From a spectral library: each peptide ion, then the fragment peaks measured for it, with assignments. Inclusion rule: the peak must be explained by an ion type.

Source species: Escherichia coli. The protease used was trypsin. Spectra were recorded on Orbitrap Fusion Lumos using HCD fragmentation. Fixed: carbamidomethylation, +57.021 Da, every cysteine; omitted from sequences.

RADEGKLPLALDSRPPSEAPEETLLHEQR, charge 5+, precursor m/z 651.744
> 183.150 33 <internal LP-CO>
> 211.145 19 <internal LP>
> 282.182 16 <internal PLA>
> 285.144 19 <y4++>
> 303.179 21 <y2>
> 341.687 12 <y5++>
> 343.174 13 <b3>
> 376.708 46 <b7-H2O++>
> 385.713 63 <b7++>
> 432.222 14 <y3>
> 434.240 16 <b8++>
> 448.753 10 <y7++>
> 472.217 12 <b4>
> 490.782 23 <b9++>
> 526.300 14 <b10++>
> 529.239 20 <b5>
> 569.281 54 <y4>
> 582.843 9 <b11++>
> 626.323 19 <y10++>
> 640.357 33 <b12++>
> 648.342 14 <precursor-NH3^5>
> 648.542 16 <precursor-NH3^5 isotope>
> 648.739 16 <precursor-NH3^5 2nd isotope>
> 648.941 9 <precursor-NH3^5 3rd isotope>
> 657.333 63 <b6>
> 659.334 66 <y17+++>
> 668.691 9 <b19+++>
> 682.365 36 <y5>
> 697.678 17 <y18+++>
> 735.373 42 <y19+++>
> 742.423 18 <a7>
> 744.056 12 <b21+++>
> 752.408 23 <b7-H2O>
> 759.052 80 <y20+++>
> 770.418 84 <b7>
> 787.071 22 <b22+++>
> 795.450 12 <y6>
> 796.746 34 <y21+++>
> 820.753 19 <b23+++>
> 829.097 100 <y22+++>
> 866.931 10 <y15++>
> 896.497 9 <y7>
> 988.497 11 <y17++>
> 1002.532 11 <b19++>
> 1046.011 11 <y18++>
> 1102.553 12 <y19++>
> 1138.071 26 <y20++>
> 1251.634 10 <y10>
Assignment confidence: 0.99

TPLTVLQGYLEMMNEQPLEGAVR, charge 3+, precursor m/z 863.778
> 175.119 9 <y1>
> 244.093 5 <internal NE>
> 246.091 4 <internal MN>
> 274.188 6 <y2>
> 312.193 4 <b3>
> 340.188 4 <internal PLE>
> 371.217 20 <y7++>
> 372.152 4 <internal NEQ>
> 375.135 5 <internal MNE>
> 402.247 19 <y4>
> 426.241 5 <y8-H2O++>
> 435.247 6 <y8++>
> 494.299 6 <b5-H2O>
> 512.309 7 <b5>
> 531.290 8 <y5>
> 625.394 7 <b6>
> 741.428 100 <y7>
> 753.453 7 <b7>
> 810.476 4 <b8>
> 852.462 4 <y8-NH3>
> 858.101 15 <precursor-NH3+++>
> 869.486 29 <y8>
> 973.537 18 <b9>
> 998.529 13 <y9>
> 1086.622 9 <b10>
> 1095.546 4 <y10-NH3>
> 1112.573 23 <y10>
> 1215.664 26 <b11>
> 1226.589 5 <y11-NH3>
> 1243.616 8 <y11>
> 1244.616 9 <y11 isotope>
> 1346.706 13 <b12>
> 1374.658 5 <y12>
> 1477.744 8 <b13>
> 1478.752 8 <b13 isotope>
> 1720.833 5 <b15>
> 1848.893 5 <b16>
Assignment confidence: 0.95